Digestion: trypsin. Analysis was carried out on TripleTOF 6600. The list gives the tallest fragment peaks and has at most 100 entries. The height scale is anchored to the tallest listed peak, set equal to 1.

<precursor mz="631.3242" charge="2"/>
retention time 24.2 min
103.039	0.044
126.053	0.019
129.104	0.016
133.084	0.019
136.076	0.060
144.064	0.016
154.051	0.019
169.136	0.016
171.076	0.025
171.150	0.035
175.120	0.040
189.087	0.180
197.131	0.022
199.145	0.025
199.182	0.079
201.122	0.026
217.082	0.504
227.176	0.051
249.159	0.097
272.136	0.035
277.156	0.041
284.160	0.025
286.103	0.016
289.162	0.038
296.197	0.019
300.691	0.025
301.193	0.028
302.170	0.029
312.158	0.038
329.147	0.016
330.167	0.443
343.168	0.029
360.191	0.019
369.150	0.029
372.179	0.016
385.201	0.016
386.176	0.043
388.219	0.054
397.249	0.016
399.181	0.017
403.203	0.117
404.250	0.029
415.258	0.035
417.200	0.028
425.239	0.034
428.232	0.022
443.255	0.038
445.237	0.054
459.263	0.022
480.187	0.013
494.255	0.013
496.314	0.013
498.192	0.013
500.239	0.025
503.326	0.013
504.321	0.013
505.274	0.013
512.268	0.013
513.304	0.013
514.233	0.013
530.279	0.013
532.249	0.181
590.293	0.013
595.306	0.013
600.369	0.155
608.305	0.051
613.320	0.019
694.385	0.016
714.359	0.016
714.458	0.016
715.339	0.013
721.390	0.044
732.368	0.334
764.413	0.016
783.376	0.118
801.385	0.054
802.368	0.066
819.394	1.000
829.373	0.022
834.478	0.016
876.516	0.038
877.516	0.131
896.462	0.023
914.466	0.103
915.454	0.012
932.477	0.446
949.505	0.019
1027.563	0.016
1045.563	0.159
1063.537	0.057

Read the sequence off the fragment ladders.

For the precursor at m/z 631.3242 in charge state 2+, the neutral mass is 1260.634 Da.

Starting from water plus a proton (19.018), the y series reads from the C-terminus:
y1 175.120: +156.102 = R
y2 289.162: +114.042 = N
y3 403.203: +114.041 = N
y4 532.249: +129.046 = E
y6 732.368: +200.119 = a gap that fits L/I + S, or T + V (order open)
y7 819.394: +87.026 = S
y8 932.477: +113.083 = L/I
y9 1045.563: +113.086 = L/I
How far from the last y ion to MH+? 216.08 = a gap that fits D + T, or E + S (order open)

Reading from the N-terminal end, the b series starts at a proton (1.007):
b2 217.082: +216.075 = a gap that fits D + T, or E + S (order open)
b3 330.167: +113.085 = L/I
b4 443.255: +113.088 = L/I
b5 530.279: +87.024 = S

Putting the steps together: [216.075]LLS[200.119]ENNR. This is not a full sequence. Each L may be isoleucine.

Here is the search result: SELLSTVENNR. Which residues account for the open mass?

216.075: SE, 216.075 by calculation
200.119: TV, 200.116 by calculation
The whole peptide comes to 1260.631 Da, against 1260.634 measured.

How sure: 0.99
Peaks accounted for: 175.120 -> y1 +R; 289.162 -> y2 +N; 403.203 -> y3 +N; 532.249 -> y4 +E; 732.368 -> y6 +TV; 819.394 -> y7 +S; 932.477 -> y8 +L; 1045.563 -> y9 +L; 217.082 -> b2 +SE; 330.167 -> b3 +L; 443.255 -> b4 +L; 530.279 -> b5 +S; 272.136 -> y2-NH3; 386.176 -> y3-NH3; 514.233 -> y4-H2O; 714.359 -> y6-H2O; 715.339 -> y6-NH3; 801.385 -> y7-H2O; 802.368 -> y7-NH3; 914.466 -> y8-H2O; 915.454 -> y8-NH3; 1027.563 -> y9-H2O; 312.158 -> b3-H2O; 425.239 -> b4-H2O; 512.268 -> b5-H2O; 613.320 -> b6-H2O; 189.087 -> a2; 302.170 -> a3; 415.258 -> a4; 199.182 -> internal LL-CO; 201.122 -> internal LS; 227.176 -> internal LL; 417.200 -> internal STVE